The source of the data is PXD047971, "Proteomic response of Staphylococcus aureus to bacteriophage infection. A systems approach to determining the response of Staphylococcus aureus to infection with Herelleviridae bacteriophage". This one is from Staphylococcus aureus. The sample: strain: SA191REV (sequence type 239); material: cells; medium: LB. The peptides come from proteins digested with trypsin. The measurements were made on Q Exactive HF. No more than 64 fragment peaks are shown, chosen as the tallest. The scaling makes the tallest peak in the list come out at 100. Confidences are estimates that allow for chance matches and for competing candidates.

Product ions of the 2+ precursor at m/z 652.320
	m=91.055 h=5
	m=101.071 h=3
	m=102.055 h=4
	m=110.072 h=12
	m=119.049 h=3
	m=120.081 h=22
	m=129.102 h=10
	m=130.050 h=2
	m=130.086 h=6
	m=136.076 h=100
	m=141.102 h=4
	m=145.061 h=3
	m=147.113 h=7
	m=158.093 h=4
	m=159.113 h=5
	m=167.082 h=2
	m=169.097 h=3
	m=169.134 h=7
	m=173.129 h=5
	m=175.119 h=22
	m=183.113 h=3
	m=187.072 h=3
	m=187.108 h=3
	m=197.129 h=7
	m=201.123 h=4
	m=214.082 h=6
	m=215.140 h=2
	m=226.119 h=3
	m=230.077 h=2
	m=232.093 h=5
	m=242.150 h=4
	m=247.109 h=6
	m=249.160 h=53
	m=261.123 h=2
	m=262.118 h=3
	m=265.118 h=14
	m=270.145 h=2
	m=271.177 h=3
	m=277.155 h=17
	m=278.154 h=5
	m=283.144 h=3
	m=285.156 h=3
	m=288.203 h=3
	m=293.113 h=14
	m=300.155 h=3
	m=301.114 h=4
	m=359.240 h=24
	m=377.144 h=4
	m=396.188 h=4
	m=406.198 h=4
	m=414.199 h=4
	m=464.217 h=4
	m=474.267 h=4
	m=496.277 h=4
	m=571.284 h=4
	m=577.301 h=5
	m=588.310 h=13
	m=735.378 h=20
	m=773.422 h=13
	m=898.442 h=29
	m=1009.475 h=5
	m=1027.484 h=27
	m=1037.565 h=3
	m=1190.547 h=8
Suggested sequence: IYEYFNDALR
Estimated confidence: very high
PTMs: none; Chemical formula: C61H86N14O18; Calculated mass: 1302.6245 Da; Matched intensity: 71%; Bond coverage: 9 of 9; Precursor neutral mass: 1302.625 Da
Fragment ions: 102.06 = immonium E; 120.08 = immonium F; 136.08 = immonium Y; 158.09 = y1-NH3; 175.12 = y1; 187.07 = DA internal; 230.08 = ND internal; 249.16 = a2; 262.12 = FN internal; 265.12 = YE-CO internal; 271.18 = y2-NH3; 277.16 = b2; 288.20 = y2; 293.11 = YE internal; 300.16 = DAL internal; 301.11 = NDA internal; 359.24 = y3; 377.14 = FND internal; 406.20 = b3; 414.20 = NDAL internal; 474.27 = y4; 571.28 = y5-NH3; 588.31 = y5; 735.38 = y6; 898.44 = y7; 1009.48 = y8-H2O; 1027.48 = y8; 1190.55 = y9